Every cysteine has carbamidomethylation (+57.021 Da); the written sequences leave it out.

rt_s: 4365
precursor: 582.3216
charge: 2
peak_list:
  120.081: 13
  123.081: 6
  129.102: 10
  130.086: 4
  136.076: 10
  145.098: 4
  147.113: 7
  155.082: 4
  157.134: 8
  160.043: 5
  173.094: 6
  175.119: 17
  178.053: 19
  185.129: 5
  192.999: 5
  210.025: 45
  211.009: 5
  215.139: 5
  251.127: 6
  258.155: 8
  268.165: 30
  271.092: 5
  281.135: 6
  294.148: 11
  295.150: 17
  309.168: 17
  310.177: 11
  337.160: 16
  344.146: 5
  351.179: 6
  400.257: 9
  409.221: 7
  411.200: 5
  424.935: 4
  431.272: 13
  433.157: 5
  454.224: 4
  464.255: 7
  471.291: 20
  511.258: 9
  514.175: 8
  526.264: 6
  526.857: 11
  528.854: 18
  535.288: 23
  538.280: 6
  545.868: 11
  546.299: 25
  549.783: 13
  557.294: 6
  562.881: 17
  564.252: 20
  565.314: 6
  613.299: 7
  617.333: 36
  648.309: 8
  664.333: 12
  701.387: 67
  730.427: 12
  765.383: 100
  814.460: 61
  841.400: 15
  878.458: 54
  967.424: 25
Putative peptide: ATLLTEAGLM(ox)K [0.99]
PTMs: oxidation on M10
Elemental formula: C50H90N12O17S
Observed mass: 1162.629 Da
Order taken from the database: A1-T2, G8-L9
Peak assignments:
147.113 y1
294.148 y2
464.255 y4
535.288 y5
664.333 y6
765.383 y7
878.458 y8
173.094 b2
129.102 y1-18
130.086 y1-17
400.257 y4-64
471.291 y5-64
701.387 y7-64
538.280 y10-17(2+)
155.082 b2-18
268.165 b3-18
145.098 a2

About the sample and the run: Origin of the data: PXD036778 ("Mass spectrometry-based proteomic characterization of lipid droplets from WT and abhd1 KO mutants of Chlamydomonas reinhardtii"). The biological source of the sample is Chlamydomonas reinhardtii. Conditions of this sample: material: isolated lipid droplets; treatment: nitrogen starvation; genotype: wild type. enzyme=trypsin. MS/MS acquired on Q Exactive HF.